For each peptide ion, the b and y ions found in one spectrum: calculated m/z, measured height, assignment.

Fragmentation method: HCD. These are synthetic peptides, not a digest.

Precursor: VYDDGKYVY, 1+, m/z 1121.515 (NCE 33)
263.139 302 b2
378.166 156 b3
493.193 187 b4
550.214 141 b5
572.308 77 y4
629.329 66 y5
678.309 475 b6
744.356 36 y6
841.373 999 b7
859.383 30 y7
940.441 318 b8

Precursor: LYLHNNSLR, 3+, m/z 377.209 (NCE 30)
175.119 139 y1
277.155 39 b2
288.203 33 y2
370.694 999 y6^2
375.235 85 y3
427.236 202 y7^2
489.278 145 y4
508.767 122 y8^2
603.321 705 y5
740.380 343 y6
853.464 26 y7

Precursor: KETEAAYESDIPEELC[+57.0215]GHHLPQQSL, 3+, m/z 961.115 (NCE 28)
110.071 51 H immonium
132.102 82 y1
219.134 132 y2
258.145 125 b2
347.193 180 y3
359.193 75 b3
397.190 28 b7^2
461.711 46 b8^2
475.251 38 y4
488.235 102 b4
559.272 190 b5
562.741 73 b10^2
572.304 999 y5
588.783 36 y10^2
630.309 319 b6
645.325 27 y11^2
685.388 140 y6
709.846 31 y12^2
732.330 35 b13^2
793.373 277 b7
796.852 23 b14^2
822.447 110 y7
822.894 689 y14^2
879.436 220 y15^2
922.415 156 b8
959.506 36 y8
980.465 92 y17^2
1009.447 43 b9
1016.527 110 y9
1030.449 71 b18^2
1044.986 69 y18^2
1098.979 283 b19^2
1124.474 651 b10
1126.518 105 y19^2
1155.521 462 b20^2
1162.037 90 y20^2
1176.558 118 y10
1197.555 45 y21^2
1237.558 410 b11
1262.076 48 y22^2
1268.076 113 b22^2
1289.642 52 y11
1312.600 70 y23^2

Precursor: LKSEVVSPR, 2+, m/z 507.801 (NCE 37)
175.119 27 y1
242.186 99 b2
272.172 48 y2
329.218 26 b3
359.204 67 y3
451.259 121 y8^2
458.272 124 y4
557.329 195 b5
557.341 195 y5
686.383 159 y6
773.415 999 y7
901.510 34 y8

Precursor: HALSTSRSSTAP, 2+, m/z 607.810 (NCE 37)
116.071 190 y1
187.108 62 y2
209.103 999 b2
322.187 82 b3
464.236 23 b9^2
514.760 118 b10^2
550.278 79 b11^2
705.353 34 y7
806.400 82 y8
893.432 405 y9
1006.516 792 y10
1028.512 25 b10
1077.553 578 y11
1099.549 37 b11

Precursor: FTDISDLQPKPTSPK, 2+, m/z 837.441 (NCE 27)
244.166 312 y2
364.150 431 b3
529.298 498 y5
655.869 240 y12^2
713.383 278 y13^2
754.446 999 y7
995.588 335 y9
1017.489 175 b9
1197.647 551 y11

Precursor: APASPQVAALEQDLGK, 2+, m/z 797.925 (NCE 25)
147.113 47 y1
169.097 176 b2
204.134 185 y2
240.134 181 b3
317.218 202 y3
327.166 751 b4
424.219 18 b5
432.245 78 y4
552.278 91 b6
560.304 119 y5
586.320 10 y11^2
634.846 888 y12^2
651.346 279 b7
678.362 267 y13^2
689.346 171 y6
713.880 39 y14^2
722.383 177 b8
762.407 489 y15^2
793.420 104 b9
802.430 186 y7
873.468 300 y8
906.504 93 b10
944.505 501 y9
1035.547 72 b11
1043.573 201 y10
1163.605 31 b12
1171.632 69 y11
1268.684 999 y12
1278.632 95 b13
1355.717 148 y13
1391.717 59 b14
1426.754 120 y14
1448.738 13 b15

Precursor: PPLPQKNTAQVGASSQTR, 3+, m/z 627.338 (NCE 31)
175.119 28 y1
195.113 34 b2
276.167 7 y2
308.197 175 b3
388.227 9 b7^2
403.212 11 y8^2
404.225 11 y3
405.250 9 b4
438.751 32 b8^2
467.241 10 y9^2
474.269 33 b9^2
491.257 71 y4
533.308 111 b5
538.298 86 b10^2
578.289 199 y5
587.833 81 b11^2
616.343 25 b12^2
649.326 156 y6
651.862 7 b13^2
661.403 55 b6
674.352 9 y13^2
706.348 999 y7
775.446 24 b7
786.908 196 y15^2
805.416 435 y8
843.450 36 y16^2
876.494 23 b8
891.977 34 y17^2
933.475 224 y9
947.531 57 b9
1004.512 46 y10
1075.589 39 b10
1105.560 23 y11
1219.603 22 y12

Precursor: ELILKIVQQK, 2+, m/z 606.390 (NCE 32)
147.113 172 y1
243.134 999 b2
275.171 154 y2
356.218 472 b3
372.242 116 y6^2
403.230 162 y3
428.784 168 y7^2
469.302 113 b4
469.308 113 b8^2
485.326 359 y8^2
502.298 340 y4
541.868 162 y9^2
615.382 583 y5
710.481 168 b6
743.477 744 y6
809.549 99 b7
856.561 770 y7
937.608 72 b8
969.646 296 y8
1065.667 28 b9

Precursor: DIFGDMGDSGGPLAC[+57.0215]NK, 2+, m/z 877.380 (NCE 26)
147.113 63 y1
229.118 410 b2
261.156 223 y2
376.187 166 b3
421.186 669 y3
433.208 93 b4
492.223 550 y4
548.235 252 b5
603.766 45 y12^2
605.308 26 y5
661.279 68 y13^2
679.276 147 b6
689.790 92 y14^2
702.360 273 y6
736.297 75 b7
759.382 215 y7
763.324 999 y15^2
816.403 364 y8
819.866 8 y16^2
851.324 82 b8
903.435 470 y9
938.356 71 b9
995.378 29 b10
1018.462 252 y10
1052.399 73 b11
1075.484 953 y11
1206.524 352 y12
1262.536 73 b13
1321.551 156 y13
1333.573 95 b14
1378.573 376 y14
1493.604 27 b15
1525.641 90 y15

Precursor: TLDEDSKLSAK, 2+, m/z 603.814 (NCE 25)
147.113 75 y1
215.139 472 b2
218.150 50 y2
305.182 93 y3
330.166 174 b3
374.714 4 y7^2
418.266 63 y4
439.235 45 y8^2
459.209 39 b4
496.748 614 y9^2
546.361 24 y5
553.290 239 y10^2
574.235 45 b5
633.393 116 y6
661.268 12 b6
748.420 165 y7
789.362 23 b7
877.463 183 y8
902.447 45 b8
989.479 35 b9
992.490 999 y9
1060.516 44 b10
1105.573 17 y10

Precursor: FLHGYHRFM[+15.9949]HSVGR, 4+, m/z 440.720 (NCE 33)
175.119 415 y1
209.624 43 y4^2
232.140 419 y2
261.160 110 b2
278.154 107 y5^2
331.209 452 y3
381.526 65 y9^3
398.219 163 b3
418.241 725 y4
425.205 45 y7^2
435.880 67 y10^3
454.888 203 y11^3
456.235 47 b7^2
500.574 999 y12^3
503.256 110 y8^2
510.247 63 b12^3
529.770 63 b8^2
538.269 78 y13^3
555.300 131 y5
571.785 231 y9^2
653.317 151 y10^2
681.828 628 y11^2

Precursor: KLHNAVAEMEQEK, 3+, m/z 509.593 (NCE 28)
147.113 75 y1
242.186 10 b2
247.148 83 b4^2
276.155 60 y2
282.666 526 b5^2
332.200 499 b6^2
332.652 60 y5^2
367.719 250 b7^2
379.245 63 b3
404.214 84 y3
432.240 201 b8^2
482.226 26 y8^2
493.288 26 b4
497.761 33 b9^2
533.257 209 y4
562.282 14 b10^2
564.325 359 b5
626.311 10 b11^2
643.296 40 y11^2
663.394 156 b6
664.297 507 y5
690.832 10 b12^2
699.838 14 y12^2
734.431 103 b7
793.340 476 y6
863.473 90 b8
864.377 999 y7
963.445 135 y8